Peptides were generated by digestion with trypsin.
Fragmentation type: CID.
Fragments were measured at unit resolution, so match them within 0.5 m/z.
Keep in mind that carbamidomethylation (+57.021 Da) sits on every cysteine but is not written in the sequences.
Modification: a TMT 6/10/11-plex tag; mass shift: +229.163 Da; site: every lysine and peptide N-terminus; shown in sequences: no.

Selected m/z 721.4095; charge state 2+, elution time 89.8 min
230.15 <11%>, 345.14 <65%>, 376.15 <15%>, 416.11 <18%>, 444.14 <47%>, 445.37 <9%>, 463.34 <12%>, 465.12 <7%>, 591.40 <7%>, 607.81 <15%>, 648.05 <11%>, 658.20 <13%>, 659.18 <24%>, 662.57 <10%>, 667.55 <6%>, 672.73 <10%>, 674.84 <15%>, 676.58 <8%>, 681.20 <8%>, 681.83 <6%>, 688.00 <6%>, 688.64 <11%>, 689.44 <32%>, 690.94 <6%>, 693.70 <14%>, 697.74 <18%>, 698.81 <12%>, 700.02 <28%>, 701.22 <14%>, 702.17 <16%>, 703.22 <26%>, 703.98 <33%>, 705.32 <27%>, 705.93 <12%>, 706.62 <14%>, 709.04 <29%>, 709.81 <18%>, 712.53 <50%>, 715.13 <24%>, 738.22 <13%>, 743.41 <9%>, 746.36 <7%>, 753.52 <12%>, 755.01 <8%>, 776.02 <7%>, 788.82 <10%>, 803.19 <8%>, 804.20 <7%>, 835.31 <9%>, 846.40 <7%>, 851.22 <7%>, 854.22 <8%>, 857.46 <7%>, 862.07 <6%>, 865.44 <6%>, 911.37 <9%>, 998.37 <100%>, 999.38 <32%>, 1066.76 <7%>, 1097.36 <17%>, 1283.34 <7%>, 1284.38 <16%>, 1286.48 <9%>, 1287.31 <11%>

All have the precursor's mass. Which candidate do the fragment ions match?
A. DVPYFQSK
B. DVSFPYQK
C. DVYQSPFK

Answer: A, DVPYFQSK. b and y ions that find a matching peak: 11 for A, 8 for B and 8 for C.

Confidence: high, 99%
Explained peaks: 376.15 -> y(1) +K; 463.34 -> y(2) +S; 591.40 -> y(3) +Q; 738.22 -> y(4) +F; 998.37 -> y(6) +PY; 1097.36 -> y(7) +V; 345.14 -> b(1) +D; 444.14 -> b(2) +V; 703.98 -> b(4) +PY; 851.22 -> b(5) +F; 416.11 -> a(2); 712.53 -> precursor-H2O²⁺; 999.38 -> y(6) 13C